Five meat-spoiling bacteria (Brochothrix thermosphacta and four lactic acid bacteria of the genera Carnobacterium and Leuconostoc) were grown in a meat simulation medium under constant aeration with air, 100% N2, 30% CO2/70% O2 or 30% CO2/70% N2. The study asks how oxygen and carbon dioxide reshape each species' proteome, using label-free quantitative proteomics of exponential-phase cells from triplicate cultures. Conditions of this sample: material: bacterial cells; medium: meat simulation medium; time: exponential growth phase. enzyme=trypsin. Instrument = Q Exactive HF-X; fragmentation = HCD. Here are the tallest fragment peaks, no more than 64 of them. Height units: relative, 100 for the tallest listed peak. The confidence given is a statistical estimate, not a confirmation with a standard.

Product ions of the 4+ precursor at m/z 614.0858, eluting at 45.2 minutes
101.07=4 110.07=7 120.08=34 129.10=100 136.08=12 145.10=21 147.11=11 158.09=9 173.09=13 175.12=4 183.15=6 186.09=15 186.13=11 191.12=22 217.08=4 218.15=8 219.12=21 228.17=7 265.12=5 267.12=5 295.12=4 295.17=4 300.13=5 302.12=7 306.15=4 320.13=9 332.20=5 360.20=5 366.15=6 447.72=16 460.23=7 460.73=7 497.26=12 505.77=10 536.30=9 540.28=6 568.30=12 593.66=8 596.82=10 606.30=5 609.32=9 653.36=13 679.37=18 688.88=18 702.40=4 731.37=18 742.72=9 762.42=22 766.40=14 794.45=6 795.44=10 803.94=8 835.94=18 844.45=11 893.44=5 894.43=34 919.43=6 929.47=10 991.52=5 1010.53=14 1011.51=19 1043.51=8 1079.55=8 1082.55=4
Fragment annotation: 175.12 -> y1+ +R, 360.20 -> y3+ +AN, 497.26 -> y4+ +H, 568.30 -> y5+ +A, 731.37 -> y6+ +Y, 844.45 -> y7+ +L, 991.52 -> y8+ +F, 742.72 -> y20+++, 228.17 -> b2+ +VK, 158.09 -> y1-NH3+, 101.07 -> imm Q, 110.07 -> imm H, 120.08 -> imm F, 136.08 -> imm Y
Proposed sequence: VKPIGHWGTISGQTFLYAHANR (90%)
Mods: none
Formula: C113H169N33O29
Calculated mass: 2452.2764 Da
Mass error: +15.3 ppm
Share of listed intensity explained: 20%
Cleavages seen: 8 of 21